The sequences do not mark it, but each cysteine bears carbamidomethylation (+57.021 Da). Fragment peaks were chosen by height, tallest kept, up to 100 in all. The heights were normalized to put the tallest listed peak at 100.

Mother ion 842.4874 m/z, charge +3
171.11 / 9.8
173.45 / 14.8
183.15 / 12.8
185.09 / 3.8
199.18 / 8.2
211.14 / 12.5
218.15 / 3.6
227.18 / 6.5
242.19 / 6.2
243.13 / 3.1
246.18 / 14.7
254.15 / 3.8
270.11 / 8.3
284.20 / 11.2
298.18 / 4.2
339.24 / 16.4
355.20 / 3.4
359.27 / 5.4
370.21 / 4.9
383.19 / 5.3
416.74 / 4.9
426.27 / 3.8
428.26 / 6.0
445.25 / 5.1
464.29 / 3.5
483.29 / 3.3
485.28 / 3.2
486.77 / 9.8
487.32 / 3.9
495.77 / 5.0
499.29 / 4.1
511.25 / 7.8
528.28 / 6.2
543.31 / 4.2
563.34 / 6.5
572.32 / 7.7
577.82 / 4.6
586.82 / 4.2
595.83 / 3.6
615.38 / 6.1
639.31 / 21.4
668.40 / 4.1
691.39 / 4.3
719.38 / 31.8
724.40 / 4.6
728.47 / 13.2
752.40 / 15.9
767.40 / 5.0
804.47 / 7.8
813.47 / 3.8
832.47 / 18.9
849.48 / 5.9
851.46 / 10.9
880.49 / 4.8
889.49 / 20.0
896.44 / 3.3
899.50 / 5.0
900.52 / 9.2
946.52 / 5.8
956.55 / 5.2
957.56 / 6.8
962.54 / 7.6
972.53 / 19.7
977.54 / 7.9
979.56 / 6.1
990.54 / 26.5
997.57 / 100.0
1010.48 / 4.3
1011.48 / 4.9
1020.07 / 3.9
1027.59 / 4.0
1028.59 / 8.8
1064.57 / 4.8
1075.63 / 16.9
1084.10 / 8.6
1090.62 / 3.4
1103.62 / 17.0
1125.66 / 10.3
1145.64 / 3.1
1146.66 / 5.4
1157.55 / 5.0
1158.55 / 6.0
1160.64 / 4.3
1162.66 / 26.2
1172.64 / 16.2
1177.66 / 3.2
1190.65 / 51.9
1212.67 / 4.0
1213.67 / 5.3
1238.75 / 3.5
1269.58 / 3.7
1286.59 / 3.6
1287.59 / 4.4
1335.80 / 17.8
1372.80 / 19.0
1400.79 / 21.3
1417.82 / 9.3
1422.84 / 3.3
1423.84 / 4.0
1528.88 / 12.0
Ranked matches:
1) RSAIGSFLGTLSPLKPGDLGAQIVK - very strong
PTMs: none; Precursor error: +1.1 ppm; Intensity explained: 73%; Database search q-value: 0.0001; From protein: Acetyl-CoA C-acetyltransferase (atoB, D5RE94); Species: Fusobacterium nucleatum
Marked peaks:
m/z 171.11: int. IG
m/z 183.15: int. PL-CO
m/z 185.09: int. SP
m/z 211.14: int. PL
m/z 242.19: int. LK
m/z 246.18: y2
m/z 270.11: int. PGD
m/z 298.18: int. LSP
m/z 339.24: int. PLK
m/z 359.27: y3
m/z 370.21: int. LGAQ
m/z 383.19: int. PGDL
m/z 416.74: b8^2
m/z 426.27: int. SPLK
m/z 428.26: b4
m/z 445.25: b9^2
m/z 485.28: b5
m/z 486.77: b10-H2O^2
m/z 487.32: y4
m/z 495.77: b10^2
m/z 499.29: y10^2
m/z 511.25: int. PGDLGA
m/z 543.31: b11-H2O^2
m/z 563.34: y11^2
m/z 572.32: b6
m/z 586.82: b12-H2O^2
m/z 595.83: b12^2
m/z 615.38: y6
m/z 668.40: y13^2
m/z 691.39: a7
m/z 719.38: b7
m/z 728.47: y7
m/z 804.47: b16-H2O^2
m/z 813.47: b16^2
m/z 832.47: b8
m/z 889.49: b9
m/z 899.50: b18^2
m/z 900.52: y9
m/z 962.54: a10
m/z 972.53: b10-H2O
m/z 979.56: y10-H2O
m/z 990.54: b10
m/z 997.57: y10
m/z 1020.07: b21^2
m/z 1075.63: a11
m/z 1084.10: b22^2
m/z 1103.62: b11
m/z 1125.66: y11
m/z 1162.66: a12
m/z 1172.64: b12-H2O
m/z 1190.65: b12
m/z 1238.75: y12
m/z 1335.80: y13
m/z 1372.80: a14
m/z 1400.79: b14
m/z 1422.84: y14
m/z 1423.84: y14 iso1
m/z 1528.88: b15

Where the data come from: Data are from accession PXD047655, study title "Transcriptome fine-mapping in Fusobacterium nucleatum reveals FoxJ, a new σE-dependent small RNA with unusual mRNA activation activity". Derived from Fusobacterium nucleatum subsp. nucleatum ATCC 23726. Experimental condition: strain: ATCC 23726; material: cells; genome: NZ_CP028109.1. Digest: trypsin. Data were collected with HCD fragmentation on Orbitrap Fusion.